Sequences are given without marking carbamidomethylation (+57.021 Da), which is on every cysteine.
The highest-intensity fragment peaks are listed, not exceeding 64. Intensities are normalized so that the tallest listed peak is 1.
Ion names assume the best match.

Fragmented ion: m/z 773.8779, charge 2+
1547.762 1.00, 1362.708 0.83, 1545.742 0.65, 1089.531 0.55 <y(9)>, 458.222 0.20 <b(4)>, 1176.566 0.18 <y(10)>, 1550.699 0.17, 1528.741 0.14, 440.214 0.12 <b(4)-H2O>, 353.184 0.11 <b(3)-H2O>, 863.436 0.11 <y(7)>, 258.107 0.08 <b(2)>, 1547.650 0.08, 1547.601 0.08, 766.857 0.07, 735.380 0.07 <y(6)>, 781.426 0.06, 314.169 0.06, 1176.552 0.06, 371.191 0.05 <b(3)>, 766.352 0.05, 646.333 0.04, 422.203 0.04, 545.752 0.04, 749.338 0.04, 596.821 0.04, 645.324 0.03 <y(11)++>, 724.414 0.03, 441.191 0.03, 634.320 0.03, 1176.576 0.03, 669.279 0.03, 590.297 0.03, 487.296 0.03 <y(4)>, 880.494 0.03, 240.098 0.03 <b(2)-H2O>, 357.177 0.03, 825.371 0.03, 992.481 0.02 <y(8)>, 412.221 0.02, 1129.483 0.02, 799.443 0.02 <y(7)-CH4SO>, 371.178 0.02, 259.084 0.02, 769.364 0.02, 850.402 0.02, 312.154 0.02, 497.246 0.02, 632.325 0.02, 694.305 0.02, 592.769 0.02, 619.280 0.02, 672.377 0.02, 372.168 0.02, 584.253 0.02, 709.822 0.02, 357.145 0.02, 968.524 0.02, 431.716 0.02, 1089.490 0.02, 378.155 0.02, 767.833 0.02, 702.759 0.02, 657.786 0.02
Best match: EQLSPEQTM[Oxidation]QLAR
Certainty: near certain, 99%
Molecular formula: C63H107N19O24S | Matched intensity: 28% | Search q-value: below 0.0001 | Protein match: TPR repeat-containing protein (Amuc_0466, B2UNJ2)

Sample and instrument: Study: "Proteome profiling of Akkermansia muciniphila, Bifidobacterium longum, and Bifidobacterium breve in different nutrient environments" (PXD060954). Sample organism: Akkermansia muciniphila ATCC BAA-835. Sample details: strain: ATCC BAA-835; treatment: monoculture; medium: BHI base medium; material: cell pellet; time: 24 h. Protease for the digest: trypsin. Mass spectrometer: timsTOF Pro.